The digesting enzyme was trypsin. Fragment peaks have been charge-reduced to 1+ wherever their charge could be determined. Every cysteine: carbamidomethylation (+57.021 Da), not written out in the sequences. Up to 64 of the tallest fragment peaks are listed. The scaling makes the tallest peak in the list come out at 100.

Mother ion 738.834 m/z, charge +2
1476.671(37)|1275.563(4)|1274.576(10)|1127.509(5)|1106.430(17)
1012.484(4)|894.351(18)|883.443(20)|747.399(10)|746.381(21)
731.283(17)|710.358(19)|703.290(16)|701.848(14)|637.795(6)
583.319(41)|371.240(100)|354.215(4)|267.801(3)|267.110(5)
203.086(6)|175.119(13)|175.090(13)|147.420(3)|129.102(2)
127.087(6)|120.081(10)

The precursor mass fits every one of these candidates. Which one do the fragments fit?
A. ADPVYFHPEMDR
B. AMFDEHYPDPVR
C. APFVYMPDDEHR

Answer: B
Match counts for b and y ions: 1 for A, 13 for B and 1 for C.

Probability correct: 99%
Peaks accounted for: {"120.081": "immonium F", "175.090": "a2", "175.119": "y1", "203.086": "b2", "267.110": "internal EH", "354.215": "y3-NH3", "371.240": "y3", "583.319": "y5", "637.795": "y10(2+)", "703.290": "a6", "731.283": "b6", "746.381": "y6", "883.443": "y7", "894.351": "b7", "1012.484": "y8", "1106.430": "b9", "1127.509": "y9", "1274.576": "y10"}